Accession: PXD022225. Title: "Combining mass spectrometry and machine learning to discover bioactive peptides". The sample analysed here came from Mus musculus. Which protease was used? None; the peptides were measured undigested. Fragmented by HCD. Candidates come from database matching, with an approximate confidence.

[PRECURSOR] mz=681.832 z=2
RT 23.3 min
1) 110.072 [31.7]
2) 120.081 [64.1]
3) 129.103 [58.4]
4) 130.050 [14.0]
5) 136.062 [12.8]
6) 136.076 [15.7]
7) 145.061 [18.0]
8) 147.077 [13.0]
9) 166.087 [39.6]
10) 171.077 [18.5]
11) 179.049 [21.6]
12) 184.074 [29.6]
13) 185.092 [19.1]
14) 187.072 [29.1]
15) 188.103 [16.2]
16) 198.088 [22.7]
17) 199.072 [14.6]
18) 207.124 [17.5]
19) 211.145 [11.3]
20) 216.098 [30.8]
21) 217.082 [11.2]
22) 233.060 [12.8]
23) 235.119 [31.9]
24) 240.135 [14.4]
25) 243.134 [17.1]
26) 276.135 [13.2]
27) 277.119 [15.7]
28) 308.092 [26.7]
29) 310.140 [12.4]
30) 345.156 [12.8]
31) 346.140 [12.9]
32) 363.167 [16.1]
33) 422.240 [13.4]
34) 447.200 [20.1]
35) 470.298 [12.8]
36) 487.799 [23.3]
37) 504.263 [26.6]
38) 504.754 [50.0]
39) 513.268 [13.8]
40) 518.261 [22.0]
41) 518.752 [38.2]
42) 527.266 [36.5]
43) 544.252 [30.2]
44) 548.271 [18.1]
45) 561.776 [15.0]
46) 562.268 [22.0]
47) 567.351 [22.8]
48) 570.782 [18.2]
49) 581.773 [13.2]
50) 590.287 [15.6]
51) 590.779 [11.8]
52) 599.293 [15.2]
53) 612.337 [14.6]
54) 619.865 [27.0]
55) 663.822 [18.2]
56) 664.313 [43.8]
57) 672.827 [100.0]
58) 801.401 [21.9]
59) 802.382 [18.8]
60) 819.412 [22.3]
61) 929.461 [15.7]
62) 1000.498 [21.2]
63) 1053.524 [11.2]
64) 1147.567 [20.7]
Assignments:
* 672.827 = p-H2O 2+
* 120.081 = F immonium
* 166.087 = y1
* 518.752 = b9-NH3 2+
* 527.266 = b9 2+
* 235.119 = int. PH
* 110.072 = H immonium
* 216.098 = b2
* 544.252 = y5
* 198.088 = b2-H2O
* 819.412 = b7
* 562.268 = b5
* 518.261 = b9-H2O 2+
* 801.401 = y7
* 1000.498 = y9
* 1147.567 = y10
* 447.200 = y4
* 802.382 = b7-NH3
* 570.782 = b10 2+
* 145.061 = int. SG
* 207.124 = int. PH-CO
* 188.103 = a2
* 363.167 = b3
* 929.461 = y8
* 590.287 = b11-H2O 2+
* 599.293 = b11 2+
* 561.776 = b10-H2O 2+
* 199.072 = b2-NH3
* 346.140 = b3-NH3
* 345.156 = b3-H2O
* 310.140 = y3
* 590.779 = b11-NH3 2+
* 1053.524 = b9
Peptide candidates:
  QSFAQRTPHSGF | firm
Modified residues: none | Chemical formula: C60H87N19O18 | Intensity explained: 56% | Backbone bonds with an ion: 9 of 11 | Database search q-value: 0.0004 | Taxon: Mus musculus | Precursor neutral mass: 1361.649 Da